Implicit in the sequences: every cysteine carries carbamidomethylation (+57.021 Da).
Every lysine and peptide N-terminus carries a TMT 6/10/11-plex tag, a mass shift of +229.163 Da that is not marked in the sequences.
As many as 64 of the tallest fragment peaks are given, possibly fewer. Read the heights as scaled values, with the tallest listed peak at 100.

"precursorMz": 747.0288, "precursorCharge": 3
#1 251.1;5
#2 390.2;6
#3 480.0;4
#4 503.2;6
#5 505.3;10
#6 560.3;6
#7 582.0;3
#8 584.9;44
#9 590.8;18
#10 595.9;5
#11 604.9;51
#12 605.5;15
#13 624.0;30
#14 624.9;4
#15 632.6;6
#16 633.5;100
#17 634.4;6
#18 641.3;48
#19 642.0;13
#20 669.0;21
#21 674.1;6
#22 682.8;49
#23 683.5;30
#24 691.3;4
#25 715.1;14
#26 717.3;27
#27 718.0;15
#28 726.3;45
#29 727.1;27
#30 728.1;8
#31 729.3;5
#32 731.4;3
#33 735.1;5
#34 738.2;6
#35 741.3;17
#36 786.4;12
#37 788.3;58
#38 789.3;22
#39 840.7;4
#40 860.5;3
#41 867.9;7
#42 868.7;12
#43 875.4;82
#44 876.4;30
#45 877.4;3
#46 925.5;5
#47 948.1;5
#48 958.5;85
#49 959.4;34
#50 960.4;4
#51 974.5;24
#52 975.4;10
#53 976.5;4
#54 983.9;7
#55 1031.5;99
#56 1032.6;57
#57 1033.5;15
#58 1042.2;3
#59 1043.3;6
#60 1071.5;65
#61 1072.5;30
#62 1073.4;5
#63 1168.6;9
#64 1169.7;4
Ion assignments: y(4) 505.3, y(6) 691.3, y(7) 788.3, y(8) 875.4, y(9) 974.5, y(10) 1031.5, y(11) 1168.6, y(11)++ 584.9, y(12)++ 641.3, y(16)++ 840.7, y(18)++ 925.5, b(1) 390.2, b(2) 503.2, b(3) 560.3, b(5) 786.4, b(7) 958.5, b(8) 1071.5, b(9)++ 604.9, b(10)++ 633.5, b(11)++ 682.8, b(12)++ 726.3, b(15)++ 867.9, b(16)++ 948.1, b(9)-H2O++ 595.9, b(12)-H2O++ 717.3, precursor-H2O+++ 741.3, y(7) isotope 789.3, y(8) isotope 876.4, b(7) isotope 959.4, y(9) isotope 975.4, y(10) isotope 1032.6, b(8) isotope 1072.5, y(11) isotope 1169.7
Likeliest peptide: CIGPEGDLHGVSPGECAVR
Estimated confidence: 0.99
Formula: C90[13C]4H152N27[15N]O31S2; Monoisotopic mass: 2238.0724 Da; Mass error: -3.5 ppm; Explained intensity: 78%; Bonds covered: 13 of 18; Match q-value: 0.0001; Termini: one end was not made by the enzyme

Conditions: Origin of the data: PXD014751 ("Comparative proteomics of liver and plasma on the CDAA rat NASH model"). The biological material was derived from Rattus norvegicus. Experimental condition: strain: Han Wistar (RjHan:WI); time: 12 weeks on diet; diet: CDAA and CSAA animals mixed in one TMT plex. The sample was digested using trypsin. Acquired on Orbitrap Fusion Lumos with CID. Fragment tolerance: 0.5 m/z.